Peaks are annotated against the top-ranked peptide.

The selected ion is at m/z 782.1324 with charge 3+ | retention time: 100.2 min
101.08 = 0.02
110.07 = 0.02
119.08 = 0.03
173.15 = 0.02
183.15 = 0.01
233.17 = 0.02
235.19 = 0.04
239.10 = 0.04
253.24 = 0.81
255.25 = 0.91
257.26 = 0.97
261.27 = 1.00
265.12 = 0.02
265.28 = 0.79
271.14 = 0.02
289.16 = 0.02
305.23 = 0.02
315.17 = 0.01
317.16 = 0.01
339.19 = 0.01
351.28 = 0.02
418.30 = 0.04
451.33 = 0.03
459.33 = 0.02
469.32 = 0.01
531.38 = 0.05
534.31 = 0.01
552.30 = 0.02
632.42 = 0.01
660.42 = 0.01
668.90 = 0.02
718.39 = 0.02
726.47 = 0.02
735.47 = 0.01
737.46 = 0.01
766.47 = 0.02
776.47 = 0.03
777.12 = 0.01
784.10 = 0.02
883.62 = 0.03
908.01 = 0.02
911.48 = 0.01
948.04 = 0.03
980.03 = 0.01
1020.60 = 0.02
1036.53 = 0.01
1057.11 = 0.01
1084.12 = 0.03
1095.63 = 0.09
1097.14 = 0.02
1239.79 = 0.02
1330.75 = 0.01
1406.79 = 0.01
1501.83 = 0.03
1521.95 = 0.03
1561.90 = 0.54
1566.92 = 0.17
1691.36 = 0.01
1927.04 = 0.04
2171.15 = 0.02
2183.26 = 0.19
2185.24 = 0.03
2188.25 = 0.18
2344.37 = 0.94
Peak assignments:
- 883.62: y2
- 1239.79: y5
- 418.30: b1
- 531.38: b2
- 632.42: b3
- 1566.92: y8-18
Candidates:
* (tmtpro)-LITQDTENELK(tmtpro)K(tmtpro) (highly likely, 90%)
Elemental formula: C85[13C]21H181N19[15N]6O32
Monoisotopic mass: 2343.3831 Da
Share of listed intensity explained: 4%
Residues the ladder does not order: Q4-E7, N8-L10

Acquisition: The material is from Cricetulus griseus. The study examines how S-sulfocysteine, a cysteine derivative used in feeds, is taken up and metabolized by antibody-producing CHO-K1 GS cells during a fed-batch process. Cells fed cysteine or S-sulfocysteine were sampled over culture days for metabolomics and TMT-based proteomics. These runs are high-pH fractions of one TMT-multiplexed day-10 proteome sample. The protease used was trypsin. MS/MS acquired on timsTOF Pro.